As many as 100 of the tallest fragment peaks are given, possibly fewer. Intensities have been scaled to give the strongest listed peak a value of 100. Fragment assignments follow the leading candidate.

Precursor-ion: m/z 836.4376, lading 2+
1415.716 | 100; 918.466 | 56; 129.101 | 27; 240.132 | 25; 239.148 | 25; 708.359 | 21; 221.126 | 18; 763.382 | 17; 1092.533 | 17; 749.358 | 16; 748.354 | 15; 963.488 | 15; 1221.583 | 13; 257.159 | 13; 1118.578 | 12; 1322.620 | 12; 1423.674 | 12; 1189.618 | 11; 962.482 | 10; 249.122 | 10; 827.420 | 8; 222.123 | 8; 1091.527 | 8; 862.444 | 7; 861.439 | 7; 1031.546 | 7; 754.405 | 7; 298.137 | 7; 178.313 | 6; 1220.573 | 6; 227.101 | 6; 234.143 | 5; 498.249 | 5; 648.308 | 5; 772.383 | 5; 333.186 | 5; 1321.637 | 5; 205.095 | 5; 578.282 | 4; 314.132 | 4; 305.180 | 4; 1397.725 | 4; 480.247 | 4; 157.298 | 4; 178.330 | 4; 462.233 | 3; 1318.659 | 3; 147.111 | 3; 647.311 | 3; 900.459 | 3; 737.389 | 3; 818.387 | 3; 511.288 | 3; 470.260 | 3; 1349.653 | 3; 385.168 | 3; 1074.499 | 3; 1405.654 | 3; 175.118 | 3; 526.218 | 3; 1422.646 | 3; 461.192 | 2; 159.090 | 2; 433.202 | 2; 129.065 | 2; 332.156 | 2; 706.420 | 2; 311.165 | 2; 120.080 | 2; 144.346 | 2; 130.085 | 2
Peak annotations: 147.111 [y(1)], 234.143 [y(2)], 305.180 [y(3)], 578.282 [y(5)], 918.466 [y(9)], 1031.546 [y(10)], 1118.578 [y(11)], 1189.618 [y(12)], 1318.659 [y(13)], 1415.716 [y(14)], 708.359 [y(14)^2], 772.383 [y(15)^2], 257.159 [b(2)], 754.405 [b(7)], 763.382 [b(15)^2], 129.101 [y(1)-H2O], 130.085 [y(1)-NH3], 900.459 [y(9)-H2O], 239.148 [b(2)-H2O], 240.132 [b(2)-NH3], 737.389 [b(7)-NH3], 827.420 [parent-H2O^2], 227.101 [internal PE], 298.137 [internal PEA], 385.168 [internal PEAS], 498.249 [internal PEASL], 159.090 [immonium W]
Putative peptide: KQPEASLPATASWASK
Est. probability: 0.99
Calculated monoisotopic mass: 1670.8628 Da | Mass error: -1.3 ppm | Share of listed intensity explained: 59% | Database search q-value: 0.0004 | Order not shown by the fragments: P8-A11, S12-W13

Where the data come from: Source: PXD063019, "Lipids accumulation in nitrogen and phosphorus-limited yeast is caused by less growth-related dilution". Species listed for the study: Yarrowia lipolytica and Rhodotorula toruloides. Sample conditions: strain: IFO0880; material: cells; method: label-free data-dependent acquisition, Orbitrap Fusion Lumos. Proteolytic enzyme: trypsin. How were the ions fragmented? By HCD.